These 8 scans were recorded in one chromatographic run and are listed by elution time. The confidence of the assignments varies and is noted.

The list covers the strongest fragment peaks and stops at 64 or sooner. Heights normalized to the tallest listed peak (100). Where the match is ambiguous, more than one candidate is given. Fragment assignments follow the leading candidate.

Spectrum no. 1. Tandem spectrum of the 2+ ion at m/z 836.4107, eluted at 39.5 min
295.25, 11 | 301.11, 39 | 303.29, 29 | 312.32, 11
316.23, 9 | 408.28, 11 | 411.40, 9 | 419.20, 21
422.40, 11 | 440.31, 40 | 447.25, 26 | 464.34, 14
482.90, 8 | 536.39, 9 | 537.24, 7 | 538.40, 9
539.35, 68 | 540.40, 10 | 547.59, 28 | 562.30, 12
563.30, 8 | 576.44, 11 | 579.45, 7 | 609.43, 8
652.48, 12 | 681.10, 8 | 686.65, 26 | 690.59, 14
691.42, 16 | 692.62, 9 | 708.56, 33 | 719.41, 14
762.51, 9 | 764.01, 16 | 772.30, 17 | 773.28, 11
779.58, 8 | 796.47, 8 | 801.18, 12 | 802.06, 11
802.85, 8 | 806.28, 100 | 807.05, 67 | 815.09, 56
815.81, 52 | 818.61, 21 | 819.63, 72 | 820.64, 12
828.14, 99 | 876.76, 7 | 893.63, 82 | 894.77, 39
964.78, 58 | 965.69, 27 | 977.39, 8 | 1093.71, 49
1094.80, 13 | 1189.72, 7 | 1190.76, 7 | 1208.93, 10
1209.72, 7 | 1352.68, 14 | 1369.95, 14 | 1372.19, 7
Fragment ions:
303.29: y2
440.31: y3
539.35: y4
652.48: y5
893.63: y8
964.78: y9
482.90: y9^2+
1093.71: y10
547.59: y10^2+
1208.93: y11
686.65: y12^2+
301.11: b2
464.34: b3
579.45: b4
708.56: b5
779.58: b6
422.40: y3-H2O
876.76: y8-NH3
1190.76: y11-H2O
447.25: b3-NH3
562.30: b4-NH3
691.42: b5-NH3
762.51: b6-NH3
1352.68: b12-NH3
540.40: y4 13C
692.62: b5-NH3 13C
894.77: y8 13C
965.69: y9 13C
1094.80: y10 13C
Proposed sequence: [Carbamyl]-QEYDEAGPSIVHRK (0.85)
Mods: carbamylation on the N-terminus | Elemental formula: C71H110N22O25 | Error: +3.3 ppm | Residues whose order the peaks leave open: Q1-E2, G7-S9, R13-K14

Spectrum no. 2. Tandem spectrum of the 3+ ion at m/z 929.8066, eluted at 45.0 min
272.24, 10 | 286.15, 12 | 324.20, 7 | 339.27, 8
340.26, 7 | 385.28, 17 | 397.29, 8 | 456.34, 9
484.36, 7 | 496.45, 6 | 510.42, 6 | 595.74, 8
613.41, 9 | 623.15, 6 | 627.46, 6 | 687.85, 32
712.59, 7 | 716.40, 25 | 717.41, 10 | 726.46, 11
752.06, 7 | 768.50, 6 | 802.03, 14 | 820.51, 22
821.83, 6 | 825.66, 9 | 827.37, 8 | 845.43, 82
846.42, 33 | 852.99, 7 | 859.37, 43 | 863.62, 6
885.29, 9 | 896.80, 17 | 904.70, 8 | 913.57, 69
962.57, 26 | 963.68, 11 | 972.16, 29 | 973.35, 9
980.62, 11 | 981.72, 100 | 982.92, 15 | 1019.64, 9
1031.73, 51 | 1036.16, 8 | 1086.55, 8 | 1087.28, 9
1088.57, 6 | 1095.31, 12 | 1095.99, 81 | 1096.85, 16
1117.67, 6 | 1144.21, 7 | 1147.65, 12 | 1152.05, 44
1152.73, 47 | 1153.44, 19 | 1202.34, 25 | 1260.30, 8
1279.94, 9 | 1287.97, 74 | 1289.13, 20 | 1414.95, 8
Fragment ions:
716.40: y6
845.43: y7
687.85: y11^2+
885.29: y14^2+
913.57: y15^2+
981.72: y16^2+
1031.73: y17^2+
1095.99: y18^2+
1152.73: y19^2+
1202.34: y20^2+
802.03: y20^3+
1287.97: y22^2+
859.37: y22^3+
896.80: y23^3+
385.28: b4
484.36: b5
726.46: b7
962.57: b9
1019.64: b10
510.42: b10^2+
1147.65: b11
972.16: b17^2+
827.37: y7-H2O
456.34: a5
717.41: y6 13C
846.42: y7 13C
963.68: b9 13C
Proposed sequence: VLGDVIEVHGKHEERQ[Deamidated]DEHGFISR (0.65); else VLGDVIEVHGKHEER[Deamidated]QDEHGFISR (0.20)
Same sequence; the site is what is uncertain.

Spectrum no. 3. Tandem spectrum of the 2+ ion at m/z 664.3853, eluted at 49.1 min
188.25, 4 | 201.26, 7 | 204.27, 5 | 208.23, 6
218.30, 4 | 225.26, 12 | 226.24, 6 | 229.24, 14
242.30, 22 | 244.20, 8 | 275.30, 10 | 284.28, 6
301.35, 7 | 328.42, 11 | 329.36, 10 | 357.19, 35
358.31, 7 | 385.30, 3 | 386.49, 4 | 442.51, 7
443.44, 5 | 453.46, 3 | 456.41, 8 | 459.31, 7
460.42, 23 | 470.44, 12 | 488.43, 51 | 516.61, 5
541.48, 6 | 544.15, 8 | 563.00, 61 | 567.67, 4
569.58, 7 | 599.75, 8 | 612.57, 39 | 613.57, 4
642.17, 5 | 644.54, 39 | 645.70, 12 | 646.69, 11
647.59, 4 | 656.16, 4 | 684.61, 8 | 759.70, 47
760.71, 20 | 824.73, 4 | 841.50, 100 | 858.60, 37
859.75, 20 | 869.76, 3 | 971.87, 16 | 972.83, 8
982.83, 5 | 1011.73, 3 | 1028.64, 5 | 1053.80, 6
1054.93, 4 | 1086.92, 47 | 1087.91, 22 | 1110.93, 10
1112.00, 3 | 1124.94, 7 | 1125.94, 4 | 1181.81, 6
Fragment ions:
218.30: y2
459.31: y4
644.54: y5
759.70: y6
858.60: y7
971.87: y8
1086.92: y9
544.15: y9^2+
242.30: b2
357.19: b3
470.44: b4
569.58: b5
684.61: b6
869.76: b7
982.83: b8
1110.93: b9
1181.81: b10
201.26: y2-NH3
328.42: y3-H2O
225.26: b2-NH3
453.46: b4-NH3
541.48: a5
358.31: b3 13C
645.70: y5 13C
760.71: y6 13C
859.75: y7 13C
972.83: y8 13C
1087.91: y9 13C
1112.00: b9 13C
Proposed sequence: LQDLVDK[Carbamidomethyl]LQAK (0.75)

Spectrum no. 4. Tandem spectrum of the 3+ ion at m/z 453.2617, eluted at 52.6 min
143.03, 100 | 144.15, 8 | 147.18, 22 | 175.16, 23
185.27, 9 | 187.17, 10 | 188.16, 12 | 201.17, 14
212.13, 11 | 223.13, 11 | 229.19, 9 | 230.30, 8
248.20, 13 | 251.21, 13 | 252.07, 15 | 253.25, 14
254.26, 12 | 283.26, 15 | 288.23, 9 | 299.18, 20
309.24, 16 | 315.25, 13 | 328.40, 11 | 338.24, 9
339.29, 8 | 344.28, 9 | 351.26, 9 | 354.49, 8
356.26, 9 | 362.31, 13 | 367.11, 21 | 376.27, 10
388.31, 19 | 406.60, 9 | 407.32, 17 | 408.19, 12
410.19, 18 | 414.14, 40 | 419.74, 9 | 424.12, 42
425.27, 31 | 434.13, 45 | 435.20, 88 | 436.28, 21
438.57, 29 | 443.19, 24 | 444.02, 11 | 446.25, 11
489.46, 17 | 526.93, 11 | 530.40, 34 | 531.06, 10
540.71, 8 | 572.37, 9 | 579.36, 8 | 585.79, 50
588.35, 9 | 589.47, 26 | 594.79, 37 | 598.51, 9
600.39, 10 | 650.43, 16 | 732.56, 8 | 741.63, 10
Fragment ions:
147.18: y1
248.20: y2
376.27: y3
489.46: y4
309.24: y5^2+
732.56: y6
530.40: y9^2+
594.79: y10^2+
299.18: b2
414.14: b3
435.20: b7^2+
143.03: a1
Proposed sequence: [Carbamidomethyl]-LQDLVDKLQTK (0.90)
Mods: carbamidomethylation on the N-terminus | Elemental formula: C59H104N16O20 | Error: +1.5 ppm | Residues whose order the peaks leave open: L4-V5

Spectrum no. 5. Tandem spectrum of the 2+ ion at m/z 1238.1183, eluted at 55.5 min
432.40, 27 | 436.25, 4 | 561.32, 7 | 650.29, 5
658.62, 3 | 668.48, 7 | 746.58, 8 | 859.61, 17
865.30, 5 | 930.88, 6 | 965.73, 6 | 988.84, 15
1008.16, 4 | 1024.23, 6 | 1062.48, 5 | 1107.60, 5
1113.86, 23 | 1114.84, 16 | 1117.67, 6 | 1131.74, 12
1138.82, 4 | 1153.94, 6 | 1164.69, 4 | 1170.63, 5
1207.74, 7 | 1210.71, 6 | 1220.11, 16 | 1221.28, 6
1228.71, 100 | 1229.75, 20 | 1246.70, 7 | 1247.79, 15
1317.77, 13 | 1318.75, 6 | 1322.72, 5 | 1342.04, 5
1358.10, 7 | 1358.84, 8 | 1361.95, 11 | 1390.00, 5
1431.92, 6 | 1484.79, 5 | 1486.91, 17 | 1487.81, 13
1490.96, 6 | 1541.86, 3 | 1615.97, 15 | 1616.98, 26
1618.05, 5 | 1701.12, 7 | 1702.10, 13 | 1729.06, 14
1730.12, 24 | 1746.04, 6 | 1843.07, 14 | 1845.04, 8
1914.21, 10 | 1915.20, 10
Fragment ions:
432.40: y4
561.32: y5
746.58: y7
859.61: y8
988.84: y9
1117.67: y10
1246.70: y11
1361.95: y12
1490.96: y13
1024.23: y18^2+
1358.84: b11
1616.98: b13
1730.12: b14
1701.12: y15-NH3
965.73: y17-H2O^2+
1702.10: a14
1228.71: prec-H2O^2+
1618.05: b13 13C
Proposed sequence: IK[Carboxymethyl]EVTERAEDEEEINAELTAK (0.35)

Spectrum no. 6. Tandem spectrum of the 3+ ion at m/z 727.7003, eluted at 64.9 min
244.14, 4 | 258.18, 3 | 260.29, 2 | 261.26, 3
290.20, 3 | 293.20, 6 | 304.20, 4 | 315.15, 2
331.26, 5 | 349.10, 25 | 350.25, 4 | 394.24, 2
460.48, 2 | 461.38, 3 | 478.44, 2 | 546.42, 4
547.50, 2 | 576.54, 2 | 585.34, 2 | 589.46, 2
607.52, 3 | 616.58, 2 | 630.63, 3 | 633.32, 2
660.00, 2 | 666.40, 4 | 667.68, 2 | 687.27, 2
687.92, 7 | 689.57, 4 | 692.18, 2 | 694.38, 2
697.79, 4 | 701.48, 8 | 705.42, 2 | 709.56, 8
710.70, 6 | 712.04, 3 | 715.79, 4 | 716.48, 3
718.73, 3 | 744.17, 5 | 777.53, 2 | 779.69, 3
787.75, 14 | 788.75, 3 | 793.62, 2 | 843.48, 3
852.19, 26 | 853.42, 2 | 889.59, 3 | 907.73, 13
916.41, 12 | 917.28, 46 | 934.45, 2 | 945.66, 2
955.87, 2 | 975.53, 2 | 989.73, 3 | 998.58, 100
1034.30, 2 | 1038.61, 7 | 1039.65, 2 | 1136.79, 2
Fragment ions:
889.59: y7
687.92: y11^2+
787.75: y13^2+
852.19: y14^2+
917.28: y15^2+
998.58: y16^2+
349.10: b3
694.38: b6
244.14: y2-H2O
350.25: b3 13C
Proposed sequence: NAYEESLDQLETLKREN[Deamidated]K (0.60); else NAYEESLDQLETLKR[Deamidated]ENK (0.15); else NAYEESLDQ[Deamidated]LETLKRENK (0.10)
Same sequence; the site is what is uncertain.

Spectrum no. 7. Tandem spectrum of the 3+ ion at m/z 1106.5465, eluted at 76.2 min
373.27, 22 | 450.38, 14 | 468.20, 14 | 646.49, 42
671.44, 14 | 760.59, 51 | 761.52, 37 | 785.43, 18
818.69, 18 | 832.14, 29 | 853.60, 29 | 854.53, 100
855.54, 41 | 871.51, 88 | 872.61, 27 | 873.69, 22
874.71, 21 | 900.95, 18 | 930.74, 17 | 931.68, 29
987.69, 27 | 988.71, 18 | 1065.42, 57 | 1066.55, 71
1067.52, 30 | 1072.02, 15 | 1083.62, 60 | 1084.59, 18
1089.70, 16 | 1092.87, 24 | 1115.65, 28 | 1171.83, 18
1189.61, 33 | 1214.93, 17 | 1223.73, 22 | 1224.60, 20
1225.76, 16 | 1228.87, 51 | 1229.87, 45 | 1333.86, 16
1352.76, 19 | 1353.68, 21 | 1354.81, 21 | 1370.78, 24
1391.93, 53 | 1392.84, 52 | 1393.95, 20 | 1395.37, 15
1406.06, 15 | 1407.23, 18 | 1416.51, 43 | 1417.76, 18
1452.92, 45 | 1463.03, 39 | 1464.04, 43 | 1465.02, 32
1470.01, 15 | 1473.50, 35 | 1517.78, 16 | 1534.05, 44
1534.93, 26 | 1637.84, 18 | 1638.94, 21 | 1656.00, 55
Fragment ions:
646.49: y6
760.59: y7
873.69: y8
988.71: y9
1229.87: y11
1392.84: y12
1464.04: y13
1534.93: y14
832.14: y15^2+
1089.70: y20^2+
1452.92: y27^2+
671.44: b5
871.51: b7
1083.62: b9
1370.78: b12
1656.00: b15
1473.50: b27^2+
854.53: b7-NH3
1066.55: b9-NH3
1352.76: b12-H2O
1353.68: b12-NH3
1637.84: b15-H2O
1092.87: b20-H2O^2+
855.54: b7-NH3 13C
872.61: b7 13C
1067.52: b9-NH3 13C
1084.59: b9 13C
1354.81: b12-NH3 13C
1393.95: y12 13C
1465.02: y13 13C
Proposed sequence: QREEQAEPDGTEVADKAAYLQN[Deamidated]LNSADLLK (0.30); else QREEQAEPDGTEVADKAAYLQNLNSADLLK as its M+1 isotope (0.20); else QREEQAEPDGTEVADKAAYLQNLN[Deamidated]SADLLK (0.20); else QREEQAEPDGTEVADKAAYLQ[Deamidated]NLNSADLLK (0.15)

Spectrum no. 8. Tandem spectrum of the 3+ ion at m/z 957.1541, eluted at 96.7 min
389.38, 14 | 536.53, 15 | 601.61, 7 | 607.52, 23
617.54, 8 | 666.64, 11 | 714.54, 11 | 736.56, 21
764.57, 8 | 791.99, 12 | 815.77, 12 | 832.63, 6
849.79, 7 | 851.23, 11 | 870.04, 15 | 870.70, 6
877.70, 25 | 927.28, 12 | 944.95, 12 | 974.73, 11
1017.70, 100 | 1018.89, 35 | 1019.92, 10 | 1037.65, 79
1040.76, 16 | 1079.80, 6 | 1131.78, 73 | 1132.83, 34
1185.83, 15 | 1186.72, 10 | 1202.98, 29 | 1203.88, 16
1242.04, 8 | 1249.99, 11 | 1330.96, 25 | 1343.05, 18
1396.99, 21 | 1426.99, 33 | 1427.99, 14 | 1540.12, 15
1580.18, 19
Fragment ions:
389.38: y4
536.53: y5
607.52: y6
736.56: y7
849.79: y8
1017.70: y10
1131.78: y11
1202.98: y12
1330.96: y13
1242.04: y24^2+
1426.99: b13
1540.12: b14
870.04: b16^2+
927.28: b17^2+
832.63: y8-NH3
1185.83: b11 or y12-NH3
1018.89: y10 13C
1132.83: y11 13C
1203.88: y12 13C
1427.99: b13 13C
Proposed sequence: [Carbamyl]-DQTPGKGTLEDQIIQANPALEAFGNAK (0.15); else DQTPGK[Carbamyl]GTLEDQIIQANPALEAFGNAK (0.10)
Same sequence; the site is what is uncertain.

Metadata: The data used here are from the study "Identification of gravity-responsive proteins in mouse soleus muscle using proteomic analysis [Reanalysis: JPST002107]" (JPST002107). Source organism: Mus musculus. Soleus muscle proteins, apparently split into soluble and insoluble fractions, tryptic digestion, LC-MS/MS data-dependent acquisition on LTQ Orbitrap Elite; Mascot search against UniProt, 1% FDR; label-free quantification in Progenesis. The protease here was trypsin. Setup: LTQ Orbitrap Elite, CID. Fragment m/z values are accurate only to about 0.5.